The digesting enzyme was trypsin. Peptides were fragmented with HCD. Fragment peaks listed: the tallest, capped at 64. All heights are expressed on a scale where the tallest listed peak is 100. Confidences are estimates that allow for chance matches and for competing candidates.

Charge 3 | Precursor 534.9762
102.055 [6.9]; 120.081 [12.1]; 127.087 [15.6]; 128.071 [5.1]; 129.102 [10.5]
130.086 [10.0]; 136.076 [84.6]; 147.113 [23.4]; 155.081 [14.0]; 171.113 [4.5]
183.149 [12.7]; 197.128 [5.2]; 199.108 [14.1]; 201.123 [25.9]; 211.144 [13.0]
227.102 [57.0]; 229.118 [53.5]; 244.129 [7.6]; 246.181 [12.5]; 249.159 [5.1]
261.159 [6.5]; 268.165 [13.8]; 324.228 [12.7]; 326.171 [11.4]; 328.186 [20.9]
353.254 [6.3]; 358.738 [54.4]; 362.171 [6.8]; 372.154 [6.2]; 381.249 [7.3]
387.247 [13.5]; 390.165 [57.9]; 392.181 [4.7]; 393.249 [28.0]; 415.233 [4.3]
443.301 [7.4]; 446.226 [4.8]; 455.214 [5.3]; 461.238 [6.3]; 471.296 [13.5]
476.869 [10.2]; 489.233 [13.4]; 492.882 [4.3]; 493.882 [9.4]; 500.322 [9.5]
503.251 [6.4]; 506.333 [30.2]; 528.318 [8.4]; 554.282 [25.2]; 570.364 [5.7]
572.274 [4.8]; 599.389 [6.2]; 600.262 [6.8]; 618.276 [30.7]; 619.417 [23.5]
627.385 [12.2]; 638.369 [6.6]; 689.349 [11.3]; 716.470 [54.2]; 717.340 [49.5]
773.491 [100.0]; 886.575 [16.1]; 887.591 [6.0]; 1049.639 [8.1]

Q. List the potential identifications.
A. VEVPEYLGPLLFVK 99%

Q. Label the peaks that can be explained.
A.
imm(E)	102.055
imm(F)	120.081
internal GP-28	127.087
y1-18	129.102
y1-17	130.086
imm(Y)	136.076
y1	147.113
internal GP	155.081
internal LG	171.113
internal PL-28	183.149
y3^2	197.128
internal PE-28	199.108
a2	201.123
internal PL	211.144
internal PE	227.102
b2	229.118
y2	246.181
internal LF	261.159
internal LGP	268.165
internal PLL	324.228
internal EVP	326.171
b3	328.186
y6^2	358.738
internal PEY-18	372.154
internal LGPL	381.249
y7^2	387.247
internal PEY	390.165
y3	393.249
internal EVPE	455.214
internal PLLF	471.296
internal VPEY	489.233
internal PEYL	503.251
y4	506.333
b5	554.282
internal PLLFV	570.364
y5	619.417
y11^2	638.369
a6	689.349
y6	716.470
b6	717.340
y7	773.491
y8	886.575
y9	1049.639